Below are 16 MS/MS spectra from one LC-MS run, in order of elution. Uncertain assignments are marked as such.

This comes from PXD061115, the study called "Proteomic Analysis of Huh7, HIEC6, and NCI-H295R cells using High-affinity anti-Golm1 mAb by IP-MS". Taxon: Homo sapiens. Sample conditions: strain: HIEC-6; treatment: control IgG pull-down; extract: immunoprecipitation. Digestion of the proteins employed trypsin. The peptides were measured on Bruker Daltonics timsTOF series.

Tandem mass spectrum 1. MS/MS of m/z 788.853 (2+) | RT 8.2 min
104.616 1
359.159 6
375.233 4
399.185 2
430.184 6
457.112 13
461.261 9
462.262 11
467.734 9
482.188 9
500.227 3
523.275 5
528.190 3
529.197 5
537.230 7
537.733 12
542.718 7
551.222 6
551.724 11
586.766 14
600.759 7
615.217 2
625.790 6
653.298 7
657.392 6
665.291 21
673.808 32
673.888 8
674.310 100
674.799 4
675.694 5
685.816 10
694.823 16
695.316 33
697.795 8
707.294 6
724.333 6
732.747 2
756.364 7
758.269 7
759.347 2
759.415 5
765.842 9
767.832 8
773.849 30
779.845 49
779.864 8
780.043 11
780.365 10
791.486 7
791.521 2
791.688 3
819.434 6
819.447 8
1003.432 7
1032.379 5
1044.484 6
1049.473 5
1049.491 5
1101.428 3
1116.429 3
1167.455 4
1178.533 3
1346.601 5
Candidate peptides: {"(+42.01)-STPAEDDSRDSQVK": "85%", "anything else": "15%"}
Ions assigned: {"779.845": "prec-H2O^2+", "673.808": "y12^2+", "665.291": "y12-NH3^2+", "461.261": "y4", "467.734": "y8^2+", "758.269": "b7", "724.333": "y13^2+", "819.434": "y7", "707.294": "b13-NH3^2+", "1049.491": "y9", "1346.601": "y12", "528.190": "internal PAEDD", "1178.533": "y10", "1116.429": "b10", "399.185": "b4"}

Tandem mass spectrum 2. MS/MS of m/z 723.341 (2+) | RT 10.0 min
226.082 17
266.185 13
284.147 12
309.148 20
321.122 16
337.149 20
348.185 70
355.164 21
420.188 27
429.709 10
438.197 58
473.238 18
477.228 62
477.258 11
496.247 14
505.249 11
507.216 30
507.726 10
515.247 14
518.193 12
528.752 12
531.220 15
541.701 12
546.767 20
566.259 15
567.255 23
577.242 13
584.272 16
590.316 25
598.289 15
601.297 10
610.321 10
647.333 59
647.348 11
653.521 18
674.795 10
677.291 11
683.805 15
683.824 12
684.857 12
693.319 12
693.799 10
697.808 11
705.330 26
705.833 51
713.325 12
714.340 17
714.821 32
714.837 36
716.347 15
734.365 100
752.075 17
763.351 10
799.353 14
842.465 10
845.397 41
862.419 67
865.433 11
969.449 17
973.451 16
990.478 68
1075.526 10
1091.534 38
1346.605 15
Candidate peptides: {"VD(-18.01)GTTQQSGIENSK": "50%", "VDGT(-18.01)TQQSGIENSK": "35%"}
The peaks do not settle the modification site.
Ions assigned (first sequence): {"734.365": "y7", "348.185": "y3", "990.478": "y9", "862.419": "y8", "477.228": "y4", "647.333": "y6", "438.197": "b5-H2O", "845.397": "y8-NH3", "1091.534": "y10", "714.837": "prec-NH3^2+", "590.316": "y5", "355.164": "b4", "337.149": "b4-H2O", "969.449": "b10", "714.340": "prec-H2O^2+", "973.451": "y9-NH3", "584.272": "b6", "566.259": "b6-H2O", "716.347": "y7-H2O", "1346.605": "y13", "799.353": "b8"}

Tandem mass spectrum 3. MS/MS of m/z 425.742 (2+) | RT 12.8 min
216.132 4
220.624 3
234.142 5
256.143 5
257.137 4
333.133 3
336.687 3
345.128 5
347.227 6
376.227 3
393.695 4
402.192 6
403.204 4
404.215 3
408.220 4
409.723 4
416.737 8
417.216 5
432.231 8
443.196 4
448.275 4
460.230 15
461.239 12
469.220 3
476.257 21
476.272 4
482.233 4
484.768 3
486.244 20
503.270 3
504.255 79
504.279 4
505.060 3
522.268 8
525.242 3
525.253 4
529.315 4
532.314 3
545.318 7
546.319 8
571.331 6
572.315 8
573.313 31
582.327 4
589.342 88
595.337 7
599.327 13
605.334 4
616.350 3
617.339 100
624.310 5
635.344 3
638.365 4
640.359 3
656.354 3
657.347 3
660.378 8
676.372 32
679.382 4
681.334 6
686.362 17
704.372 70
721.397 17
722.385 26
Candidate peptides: {"(+42.01)-GRFTISK": "85%", "anything else": "15%"}
Ions assigned: {"617.339": "b5", "589.342": "a5", "504.255": "b4", "704.372": "b6", "676.372": "a6", "476.257": "a4", "486.244": "b4-H2O", "686.362": "b6-H2O", "599.327": "b5-H2O", "416.737": "prec-H2O^2+", "595.337": "y5", "347.227": "y3", "256.143": "b2", "234.142": "y2", "448.275": "y4", "216.132": "y2-H2O", "403.204": "b3", "376.227": "y6^2+"}

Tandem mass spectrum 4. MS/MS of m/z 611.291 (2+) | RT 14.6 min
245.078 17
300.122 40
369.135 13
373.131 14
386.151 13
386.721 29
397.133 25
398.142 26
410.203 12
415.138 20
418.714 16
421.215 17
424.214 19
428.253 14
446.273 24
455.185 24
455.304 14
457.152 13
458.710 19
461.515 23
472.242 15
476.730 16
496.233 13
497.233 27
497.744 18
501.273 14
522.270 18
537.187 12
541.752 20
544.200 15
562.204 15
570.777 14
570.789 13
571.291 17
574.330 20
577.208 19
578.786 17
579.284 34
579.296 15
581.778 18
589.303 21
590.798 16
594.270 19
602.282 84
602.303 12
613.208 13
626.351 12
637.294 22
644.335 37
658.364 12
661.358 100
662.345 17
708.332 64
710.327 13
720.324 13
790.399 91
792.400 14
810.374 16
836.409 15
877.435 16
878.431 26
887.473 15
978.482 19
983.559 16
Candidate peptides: {"DLDK(+42.01)ADSM(+15.99)IR": "30%", "anything else": "70%"}
Ions assigned: {"602.282": "prec-H2O^2+", "708.332": "y6", "644.335": "y6-CH4SO", "497.233": "y8^2+", "878.431": "y7", "637.294": "y5", "522.270": "y4", "496.233": "b4-H2O"}

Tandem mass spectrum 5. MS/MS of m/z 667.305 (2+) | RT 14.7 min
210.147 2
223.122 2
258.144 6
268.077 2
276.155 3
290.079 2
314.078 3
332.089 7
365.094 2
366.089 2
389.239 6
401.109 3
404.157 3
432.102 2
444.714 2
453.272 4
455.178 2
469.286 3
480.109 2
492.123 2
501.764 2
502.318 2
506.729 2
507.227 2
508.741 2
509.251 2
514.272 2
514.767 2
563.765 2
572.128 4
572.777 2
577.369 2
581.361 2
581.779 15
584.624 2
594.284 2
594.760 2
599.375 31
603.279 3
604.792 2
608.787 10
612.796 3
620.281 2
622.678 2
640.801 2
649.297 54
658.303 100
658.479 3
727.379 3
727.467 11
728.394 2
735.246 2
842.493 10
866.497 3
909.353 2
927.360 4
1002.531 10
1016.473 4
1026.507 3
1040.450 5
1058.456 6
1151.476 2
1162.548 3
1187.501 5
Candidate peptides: {"(+42.01)-EC(+57.02)C(+57.02)DKPLLEK": "85%", "anything else": "15%"}
Ions assigned: {"658.303": "prec-H2O^2+", "599.375": "y5", "581.779": "y9^2+", "727.467": "y6", "842.493": "y7", "1002.531": "y8", "332.089": "b2", "258.144": "y2-H2O", "1058.456": "b8", "389.239": "y3", "1187.501": "b9", "1040.450": "b8-H2O", "927.360": "b7-H2O", "314.078": "b2-H2O", "404.157": "internal C(+57.02)DK", "1162.548": "y9", "276.155": "y2", "735.246": "b5", "502.318": "y4", "581.361": "y5-H2O", "572.777": "y9-H2O^2+", "492.123": "b3", "501.764": "y8^2+"}

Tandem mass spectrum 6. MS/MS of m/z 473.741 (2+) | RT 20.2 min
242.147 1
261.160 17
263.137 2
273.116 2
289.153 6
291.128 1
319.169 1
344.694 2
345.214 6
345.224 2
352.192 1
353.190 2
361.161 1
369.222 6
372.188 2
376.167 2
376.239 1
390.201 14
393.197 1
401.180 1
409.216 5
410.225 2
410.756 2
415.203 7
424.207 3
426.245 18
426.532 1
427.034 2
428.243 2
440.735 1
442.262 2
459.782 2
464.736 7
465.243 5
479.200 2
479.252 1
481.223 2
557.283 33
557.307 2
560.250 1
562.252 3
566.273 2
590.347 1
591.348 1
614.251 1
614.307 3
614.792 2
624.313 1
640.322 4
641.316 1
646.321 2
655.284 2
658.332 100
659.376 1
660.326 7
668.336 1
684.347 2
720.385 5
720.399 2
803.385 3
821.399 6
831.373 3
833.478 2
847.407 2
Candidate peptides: {"(+26.02)-VYTMGPPR": "75%", "anything else": "25%"}
Ions assigned: {"658.332": "y6", "557.283": "y5", "426.245": "y4", "261.160": "a2", "390.201": "b3", "464.736": "prec-H2O^2+", "289.153": "b2", "821.399": "y7", "369.222": "y3", "409.216": "y4-NH3", "640.322": "y6-H2O", "803.385": "y7-H2O", "372.188": "b3-H2O", "641.316": "y6-NH3", "352.192": "y3-NH3", "560.250": "b5-H2O"}

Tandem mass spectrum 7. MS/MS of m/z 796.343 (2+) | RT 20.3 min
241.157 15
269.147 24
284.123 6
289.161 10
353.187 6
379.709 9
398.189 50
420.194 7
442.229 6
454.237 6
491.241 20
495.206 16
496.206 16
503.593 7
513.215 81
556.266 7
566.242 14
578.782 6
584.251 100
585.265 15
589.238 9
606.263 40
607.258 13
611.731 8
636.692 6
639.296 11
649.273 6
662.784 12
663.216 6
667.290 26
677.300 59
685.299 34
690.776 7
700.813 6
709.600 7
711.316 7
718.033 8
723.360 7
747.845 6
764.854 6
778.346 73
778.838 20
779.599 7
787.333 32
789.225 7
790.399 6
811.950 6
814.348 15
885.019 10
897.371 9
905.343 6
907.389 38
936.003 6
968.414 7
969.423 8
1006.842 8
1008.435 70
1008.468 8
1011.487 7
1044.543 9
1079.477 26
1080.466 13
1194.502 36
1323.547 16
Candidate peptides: {"(+26.02)-ELEDATETADAMNR": "90%"}
Ions assigned: {"584.251": "b5", "513.215": "b4", "778.346": "y7", "1008.435": "y9", "677.300": "y6", "398.189": "b3", "606.263": "y5", "907.389": "y8", "1194.502": "y11", "685.299": "b6", "787.333": "prec-H2O^2+", "667.290": "b6-H2O", "1079.477": "y10", "269.147": "b2", "491.241": "y4", "496.206": "y9-NH3^2+", "1323.547": "y12", "495.206": "b4-H2O", "814.348": "b7", "241.157": "a2", "566.242": "b5-H2O", "289.161": "y2", "897.371": "b8-H2O", "589.238": "y5-NH3", "969.423": "b9-H2O 13C", "420.194": "y3", "968.414": "b9-H2O"}

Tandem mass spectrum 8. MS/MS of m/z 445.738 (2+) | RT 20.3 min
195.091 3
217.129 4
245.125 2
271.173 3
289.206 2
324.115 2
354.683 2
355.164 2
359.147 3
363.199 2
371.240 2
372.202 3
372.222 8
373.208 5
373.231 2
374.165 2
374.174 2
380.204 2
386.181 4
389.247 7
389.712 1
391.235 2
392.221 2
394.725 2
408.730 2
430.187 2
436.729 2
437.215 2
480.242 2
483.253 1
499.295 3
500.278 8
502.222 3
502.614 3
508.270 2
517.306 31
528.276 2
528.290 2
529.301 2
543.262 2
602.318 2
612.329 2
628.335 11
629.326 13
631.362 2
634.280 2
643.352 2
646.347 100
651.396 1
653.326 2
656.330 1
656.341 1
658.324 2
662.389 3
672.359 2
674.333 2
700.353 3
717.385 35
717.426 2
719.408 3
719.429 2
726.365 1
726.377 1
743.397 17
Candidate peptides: {"(+26.02)-FAEQTLR": "85%", "anything else": "15%"}
Ions assigned: {"646.347": "y5", "717.385": "y6", "517.306": "y4", "629.326": "y5-NH3", "628.335": "y5-H2O", "500.278": "y4-NH3", "372.222": "y3-NH3", "389.247": "y3", "217.129": "a2", "700.353": "y6-NH3", "271.173": "y2-NH3", "502.222": "b4", "499.295": "y4-H2O", "430.187": "internal AEQT", "436.729": "prec-H2O^2+", "245.125": "b2", "371.240": "y3-H2O", "374.174": "b3"}

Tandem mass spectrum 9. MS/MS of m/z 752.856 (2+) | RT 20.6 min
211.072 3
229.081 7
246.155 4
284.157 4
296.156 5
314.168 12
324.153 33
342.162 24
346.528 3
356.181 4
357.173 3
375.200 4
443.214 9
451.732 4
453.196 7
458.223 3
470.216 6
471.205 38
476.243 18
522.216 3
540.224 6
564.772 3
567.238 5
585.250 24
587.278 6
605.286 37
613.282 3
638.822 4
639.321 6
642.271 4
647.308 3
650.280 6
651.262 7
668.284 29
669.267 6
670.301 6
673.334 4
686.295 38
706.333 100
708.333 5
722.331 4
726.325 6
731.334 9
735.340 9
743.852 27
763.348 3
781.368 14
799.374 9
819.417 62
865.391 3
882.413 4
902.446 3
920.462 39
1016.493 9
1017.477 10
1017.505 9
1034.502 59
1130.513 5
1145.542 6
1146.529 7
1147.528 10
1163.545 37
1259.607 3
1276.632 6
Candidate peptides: {"(+26.02)-DSLENTLTETEAR": "85%", "anything else": "15%"}
Ions assigned: {"706.333": "y6", "819.417": "y7", "1034.502": "y9", "920.462": "y8", "686.295": "b6", "471.205": "b4", "1163.545": "y10", "605.286": "y5", "324.153": "b3-H2O", "668.284": "b6-H2O", "743.852": "prec-H2O^2+", "342.162": "b3", "585.250": "b5", "476.243": "y4", "781.368": "b7-H2O", "314.168": "a3", "1017.477": "y9-NH3", "799.374": "b7", "1017.505": "y9-H2O 13C", "443.214": "a4", "1016.493": "y9-H2O", "229.081": "b2", "453.196": "b4-H2O", "1146.529": "y10-NH3", "1145.542": "y10-H2O", "587.278": "y5-H2O", "669.267": "b6-NH3", "639.321": "y11^2+ 13C", "1276.632": "y11", "1130.513": "b10", "567.238": "b5-H2O", "375.200": "y3", "451.732": "y8-H2O^2+", "638.822": "y11^2+", "882.413": "b8-H2O", "246.155": "y2", "673.334": "y12-H2O^2+", "458.223": "internal LENT", "902.446": "y8-H2O", "211.072": "b2-H2O", "1259.607": "y11-NH3", "357.173": "internal LEN"}

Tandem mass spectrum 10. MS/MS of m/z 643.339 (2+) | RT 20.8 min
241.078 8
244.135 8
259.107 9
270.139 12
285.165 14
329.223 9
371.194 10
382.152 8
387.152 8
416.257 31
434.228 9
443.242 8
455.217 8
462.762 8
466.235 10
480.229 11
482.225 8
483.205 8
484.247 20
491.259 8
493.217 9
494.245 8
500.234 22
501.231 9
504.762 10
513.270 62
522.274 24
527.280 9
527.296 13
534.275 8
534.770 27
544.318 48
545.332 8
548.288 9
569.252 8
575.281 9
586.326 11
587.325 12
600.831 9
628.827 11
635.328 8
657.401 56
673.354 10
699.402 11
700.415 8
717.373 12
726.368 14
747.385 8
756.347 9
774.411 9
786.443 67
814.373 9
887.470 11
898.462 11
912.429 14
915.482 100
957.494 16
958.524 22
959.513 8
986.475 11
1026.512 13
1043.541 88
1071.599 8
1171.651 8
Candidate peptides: {"(+42.01)-SIQEELQQLR": "75%", "anything else": "25%"}
Ions assigned: {"915.482": "y7", "1043.541": "y8", "786.443": "y6", "513.270": "y8-H2O^2+", "657.401": "y5", "544.318": "y4", "416.257": "y3", "522.274": "y8^2+", "500.234": "b4", "527.296": "y4-NH3", "1026.512": "y8-NH3", "898.462": "y7-NH3", "371.194": "b3", "483.205": "b4-NH3", "387.152": "internal QEE", "482.225": "b4-H2O"}

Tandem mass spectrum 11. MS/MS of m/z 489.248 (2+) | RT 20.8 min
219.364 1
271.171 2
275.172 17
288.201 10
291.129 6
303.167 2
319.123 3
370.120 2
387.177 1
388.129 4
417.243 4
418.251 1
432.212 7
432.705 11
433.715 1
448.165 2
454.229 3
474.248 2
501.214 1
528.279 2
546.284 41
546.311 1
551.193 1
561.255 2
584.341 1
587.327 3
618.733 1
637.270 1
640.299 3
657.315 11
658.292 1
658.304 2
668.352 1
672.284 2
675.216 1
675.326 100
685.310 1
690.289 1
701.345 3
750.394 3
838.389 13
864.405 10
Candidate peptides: {"(+26.02)-LYEEEIR": "65%", "(+26.02)-LYEEELR": "5%", "anything else": "30%"}
The sequence fits with Ile and with Leu.
Ions assigned (first sequence): {"675.326": "y5", "546.284": "y4", "275.172": "a2", "838.389": "y6", "657.315": "y5-H2O", "288.201": "y2", "432.212": "b3", "417.243": "y3", "303.167": "b2", "672.284": "b5-H2O", "528.279": "y4-H2O", "561.255": "b4", "271.171": "y2-NH3", "658.304": "y5-NH3", "551.193": "internal YEEE", "690.289": "b5", "501.214": "internal EEEI"}

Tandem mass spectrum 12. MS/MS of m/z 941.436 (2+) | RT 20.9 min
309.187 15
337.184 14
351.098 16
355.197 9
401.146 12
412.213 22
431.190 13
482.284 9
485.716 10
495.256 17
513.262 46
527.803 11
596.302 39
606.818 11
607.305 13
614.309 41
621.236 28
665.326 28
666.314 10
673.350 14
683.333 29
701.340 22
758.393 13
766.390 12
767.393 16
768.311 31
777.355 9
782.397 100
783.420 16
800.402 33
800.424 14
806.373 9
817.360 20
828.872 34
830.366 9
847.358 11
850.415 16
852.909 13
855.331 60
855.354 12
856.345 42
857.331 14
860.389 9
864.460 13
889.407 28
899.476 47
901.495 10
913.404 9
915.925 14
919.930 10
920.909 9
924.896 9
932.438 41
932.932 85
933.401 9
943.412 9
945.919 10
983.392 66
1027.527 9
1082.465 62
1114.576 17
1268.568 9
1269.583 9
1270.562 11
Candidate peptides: {"(+26.02)-VTQGTTSVVQSFNRGDC(+57.02)": "90%"}
Ions assigned: {"782.397": "b8-H2O", "932.932": "prec-NH3^2+", "983.392": "y8", "1082.465": "y9", "855.331": "y7", "899.476": "b9", "513.262": "b5", "614.309": "b6", "932.438": "prec-H2O^2+", "596.302": "b6-H2O", "768.311": "y6", "683.333": "b7-H2O", "621.236": "y5", "412.213": "b4", "701.340": "b7", "495.256": "b5-H2O", "1114.576": "b11", "351.098": "y3", "673.350": "a7", "337.184": "b3-H2O", "800.424": "b8", "766.390": "b14^2+", "1027.527": "b10", "355.197": "b3", "1268.568": "y11"}

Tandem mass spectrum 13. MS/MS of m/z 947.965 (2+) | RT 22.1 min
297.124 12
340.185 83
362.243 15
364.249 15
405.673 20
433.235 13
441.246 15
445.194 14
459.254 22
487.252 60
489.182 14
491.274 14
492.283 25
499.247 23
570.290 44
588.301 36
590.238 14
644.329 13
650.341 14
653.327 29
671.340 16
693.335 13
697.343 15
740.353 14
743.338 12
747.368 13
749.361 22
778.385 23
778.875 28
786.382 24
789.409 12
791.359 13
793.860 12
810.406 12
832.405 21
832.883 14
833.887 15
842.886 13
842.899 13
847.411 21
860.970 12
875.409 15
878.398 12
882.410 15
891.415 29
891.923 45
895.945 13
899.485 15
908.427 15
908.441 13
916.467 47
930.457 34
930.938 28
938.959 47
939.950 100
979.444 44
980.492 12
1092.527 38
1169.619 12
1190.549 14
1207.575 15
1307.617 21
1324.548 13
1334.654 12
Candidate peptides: {"(+26.02)-IAEFTTNLTEEEEKSK": "85%", "anything else": "15%"}
Ions assigned: {"340.185": "b3", "487.252": "b4", "916.467": "b8", "938.959": "prec-H2O^2+", "979.444": "y8", "570.290": "b5-H2O", "1092.527": "y9", "588.301": "b5", "786.382": "b7-NH3", "778.385": "y13^2+", "459.254": "a4", "749.361": "y6", "1307.617": "y11", "671.340": "b6-H2O", "362.243": "y3", "833.887": "y14-H2O^2+", "489.182": "internal TEEE", "491.274": "y4", "842.899": "y14^2+", "878.398": "y7"}

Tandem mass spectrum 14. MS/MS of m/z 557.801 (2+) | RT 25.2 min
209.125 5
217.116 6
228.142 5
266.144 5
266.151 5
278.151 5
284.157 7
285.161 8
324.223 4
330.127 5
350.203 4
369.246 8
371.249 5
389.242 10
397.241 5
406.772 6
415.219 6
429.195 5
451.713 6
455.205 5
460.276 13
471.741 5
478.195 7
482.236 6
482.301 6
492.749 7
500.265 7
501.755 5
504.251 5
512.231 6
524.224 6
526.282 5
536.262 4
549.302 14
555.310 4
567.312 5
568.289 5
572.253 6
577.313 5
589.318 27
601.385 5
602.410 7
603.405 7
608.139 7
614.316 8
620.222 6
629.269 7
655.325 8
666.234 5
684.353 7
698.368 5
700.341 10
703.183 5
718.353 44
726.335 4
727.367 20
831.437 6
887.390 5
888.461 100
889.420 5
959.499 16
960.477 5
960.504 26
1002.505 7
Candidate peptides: {"(+42.01)-LAEVEAALEK": "35%", "anything else": "65%"}
Ions assigned: {"888.461": "y8", "959.499": "y9", "460.276": "y4", "389.242": "y3", "655.325": "b6", "209.125": "b2-H2O", "471.741": "y9-NH3^2+", "429.195": "internal AEVE"}

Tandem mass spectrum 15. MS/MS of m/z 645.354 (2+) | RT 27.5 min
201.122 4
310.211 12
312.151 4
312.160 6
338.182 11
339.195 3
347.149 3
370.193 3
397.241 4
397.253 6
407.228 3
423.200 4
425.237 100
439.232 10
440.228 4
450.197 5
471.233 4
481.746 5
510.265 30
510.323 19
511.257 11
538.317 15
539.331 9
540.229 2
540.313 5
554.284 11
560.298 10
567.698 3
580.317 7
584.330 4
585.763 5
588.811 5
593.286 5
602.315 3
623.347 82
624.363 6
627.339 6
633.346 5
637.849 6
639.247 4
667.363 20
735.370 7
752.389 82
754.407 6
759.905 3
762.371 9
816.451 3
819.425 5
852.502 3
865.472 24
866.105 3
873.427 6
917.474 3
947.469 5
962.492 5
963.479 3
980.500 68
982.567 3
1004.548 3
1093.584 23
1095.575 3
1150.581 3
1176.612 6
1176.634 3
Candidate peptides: unidentified

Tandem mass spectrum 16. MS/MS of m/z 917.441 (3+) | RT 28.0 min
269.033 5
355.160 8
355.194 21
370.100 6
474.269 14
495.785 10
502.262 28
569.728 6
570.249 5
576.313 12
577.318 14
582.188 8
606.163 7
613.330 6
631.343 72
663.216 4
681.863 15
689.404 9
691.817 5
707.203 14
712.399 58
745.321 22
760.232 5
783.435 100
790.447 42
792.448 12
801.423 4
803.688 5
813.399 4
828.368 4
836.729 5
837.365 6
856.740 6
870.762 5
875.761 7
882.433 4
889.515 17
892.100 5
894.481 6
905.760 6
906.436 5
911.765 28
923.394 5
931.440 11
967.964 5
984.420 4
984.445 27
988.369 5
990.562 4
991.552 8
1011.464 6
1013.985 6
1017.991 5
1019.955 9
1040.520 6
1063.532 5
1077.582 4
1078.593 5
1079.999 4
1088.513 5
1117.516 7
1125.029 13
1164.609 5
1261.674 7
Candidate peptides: {"APSVFPLAP(+15.99)C(+57.02)C(+57.02)GDTPSSTVTLGC(+57.02)LVK": "60%", "anything else": "40%"}
Ions assigned: {"783.435": "b8", "631.343": "y12^2+", "712.399": "b7", "790.447": "y7", "911.765": "prec-NH3^3+", "502.262": "b5", "984.445": "y18^2+", "355.194": "b4", "889.515": "y8", "681.863": "y13^2+", "474.269": "a5", "1125.029": "y21^2+", "576.313": "y5", "495.785": "y9^2+", "1019.955": "y19^2+", "689.404": "y6", "1261.674": "y12", "606.163": "internal P(+15.99)C(+57.02)C(+57.02)GD", "1078.593": "y10 13C", "1164.609": "y11", "990.562": "y9", "1077.582": "y10"}